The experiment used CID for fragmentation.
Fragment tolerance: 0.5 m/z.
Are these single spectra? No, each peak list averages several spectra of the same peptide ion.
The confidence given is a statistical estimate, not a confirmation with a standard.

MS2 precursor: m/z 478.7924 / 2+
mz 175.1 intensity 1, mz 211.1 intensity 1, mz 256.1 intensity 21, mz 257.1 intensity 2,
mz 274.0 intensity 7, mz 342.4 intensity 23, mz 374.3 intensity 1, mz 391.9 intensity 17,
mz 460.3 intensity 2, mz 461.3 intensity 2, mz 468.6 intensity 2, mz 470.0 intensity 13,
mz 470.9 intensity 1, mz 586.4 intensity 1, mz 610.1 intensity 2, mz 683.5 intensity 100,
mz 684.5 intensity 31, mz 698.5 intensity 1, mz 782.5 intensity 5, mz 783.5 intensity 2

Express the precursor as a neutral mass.
M = (m/z − 1.00728) × 2 = 955.570 Da.

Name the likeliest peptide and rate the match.
1. SSVPIVNLK | secure

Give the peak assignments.
374.3 y3 +NLK
683.5 y6 +PIV
342.4 y6^2+
391.9 y7^2+ +V
175.1 b2 +SS
274.0 b3 +V
256.1 b3-18
470.0 precursor-18^2+
684.5 y6 iso1